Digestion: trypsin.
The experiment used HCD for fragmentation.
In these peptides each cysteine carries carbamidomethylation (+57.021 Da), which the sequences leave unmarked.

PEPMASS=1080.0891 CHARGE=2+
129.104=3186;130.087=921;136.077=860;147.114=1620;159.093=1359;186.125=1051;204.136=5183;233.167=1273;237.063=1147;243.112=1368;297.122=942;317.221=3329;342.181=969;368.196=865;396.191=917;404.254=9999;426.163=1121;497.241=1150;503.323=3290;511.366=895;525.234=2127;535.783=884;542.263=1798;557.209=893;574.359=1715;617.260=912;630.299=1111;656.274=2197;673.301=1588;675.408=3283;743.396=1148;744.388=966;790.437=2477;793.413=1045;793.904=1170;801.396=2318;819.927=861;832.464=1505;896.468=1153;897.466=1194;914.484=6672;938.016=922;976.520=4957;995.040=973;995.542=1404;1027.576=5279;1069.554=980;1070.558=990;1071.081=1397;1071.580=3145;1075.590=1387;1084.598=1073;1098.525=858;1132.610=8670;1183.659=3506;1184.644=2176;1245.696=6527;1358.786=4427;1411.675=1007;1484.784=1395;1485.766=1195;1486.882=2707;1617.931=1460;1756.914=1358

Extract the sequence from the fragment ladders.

The precursor is at m/z 1080.0891, its charge is 2+, and its neutral mass is 2158.164 Da.

y ladder from the C-terminus, baseline water + proton = 19.018:
y1 147.114: +128.096 = K
y2 204.136: +57.022 = G
y3 317.221: +113.085 = L/I
y4 404.254: +87.033 = S
y5 503.323: +99.069 = V
y6 574.359: +71.036 = A
y7 675.408: +101.049 = T
y8 790.437: +115.029 = D
y9 976.520: +186.083 = W
y10 1075.590: +99.070 = V
y11 1132.610: +57.020 = G
y12 1245.696: +113.086 = L/I
y13 1358.786: +113.090 = L/I
y14 1486.882: +128.096 = K
y15 1617.931: +131.049 = M
From the last y ion to the whole peptide (MH+): 541.24 = a gap, left open

b-ion ladder, read starting at the N-terminus, from a single proton (1.007):
b(n) 342.181: +341.174 = a gap, left open
b(n) 542.263: +200.082 = a gap that could be A + E
b(n) 673.301: +131.038 = M
b(n) 801.396: +128.095 = K
b(n) 914.484: +113.088 = L/I
b(n) 1027.576: +113.092 = L/I
b(n) 1084.598: +57.022 = G
b(n) 1183.659: +99.061 = V
b(n) 1484.784: +301.125 = a gap that could be D + W

From these steps alone: <341.174><200.082>MKLLGVWDTAVSLGK. L = Leu or Ile.

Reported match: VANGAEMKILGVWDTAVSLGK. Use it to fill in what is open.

Gap 341.174 -> VANG (341.170)
Gap 200.082 -> AE (200.080)
The peptide's calculated mass is 2158.146 Da.

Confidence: almost certain
Ion assignments:
404.254,y4+
1132.610,y11+
914.484,b9+
1245.696,y12+
1027.576,b10+
204.136,y2+
976.520,y9+
1358.786,y13+
1183.659,b12+
317.221,y3+
503.323,y5+
675.408,y7+
129.104,y1-H2O+
1071.580,precursor-NH3++
1486.882,y14+
790.437,y8+
801.396,b8+
656.274,b7-NH3+
525.234,b6-NH3+
542.263,b6+
574.359,y6+
147.114,y1+
673.301,b7+
1617.931,y15+
995.542,y19++ 13C
1071.081,precursor-H2O++
1484.784,b14+
1075.590,y10+
243.112,internal ANG
159.093,imm. W
897.466,b9-NH3+
896.468,b9-H2O+
1084.598,b11+
186.125,y2-H2O+
793.413,b15++
995.040,y19++
342.181,b4+
938.016,y18++
130.087,y1-NH3+
396.191,b5-NH3+
819.927,b16-H2O++